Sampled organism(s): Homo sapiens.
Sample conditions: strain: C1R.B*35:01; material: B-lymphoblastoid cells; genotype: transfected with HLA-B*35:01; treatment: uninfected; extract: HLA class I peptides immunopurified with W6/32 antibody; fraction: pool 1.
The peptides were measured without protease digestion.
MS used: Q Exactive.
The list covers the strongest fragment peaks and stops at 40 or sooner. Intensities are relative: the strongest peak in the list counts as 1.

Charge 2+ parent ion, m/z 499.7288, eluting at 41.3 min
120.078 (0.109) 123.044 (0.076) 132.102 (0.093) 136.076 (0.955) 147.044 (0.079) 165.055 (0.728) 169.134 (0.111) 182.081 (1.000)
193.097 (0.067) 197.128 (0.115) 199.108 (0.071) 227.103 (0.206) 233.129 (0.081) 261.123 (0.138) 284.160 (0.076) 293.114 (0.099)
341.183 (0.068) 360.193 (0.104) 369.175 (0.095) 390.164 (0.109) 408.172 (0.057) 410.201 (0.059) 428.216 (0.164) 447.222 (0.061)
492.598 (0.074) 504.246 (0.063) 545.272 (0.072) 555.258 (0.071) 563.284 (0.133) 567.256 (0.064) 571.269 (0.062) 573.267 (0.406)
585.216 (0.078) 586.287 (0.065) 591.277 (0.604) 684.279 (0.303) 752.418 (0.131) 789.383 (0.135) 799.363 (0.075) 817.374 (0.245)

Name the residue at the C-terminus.
The residue is tyrosine (Y).

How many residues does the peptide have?
Peptide length = 9 residues.

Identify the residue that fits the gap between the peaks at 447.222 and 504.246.
Measured gap 57.024 versus residue mass 57.021: a match to glycine (G).

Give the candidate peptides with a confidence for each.
YPVSGSPEY
How sure: 90%
Alternative assignments: none

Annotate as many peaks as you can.
136.08	immonium Y
169.13	PV-28 internal
182.08	y(1)
197.13	PV internal
199.11	PE-28 internal
227.10	PE internal
233.13	a(2)
261.12	b(2)
284.16	PVS internal
293.11	y(2)-18
341.18	PVSG internal
360.19	b(3)
390.16	y(3)-18
408.17	y(3)
428.22	PVSGS internal
447.22	b(4)
504.25	b(5)
563.28	a(6)
573.27	b(6)-18
591.28	b(6)
789.38	a(8)
799.36	b(8)-18
817.37	b(8)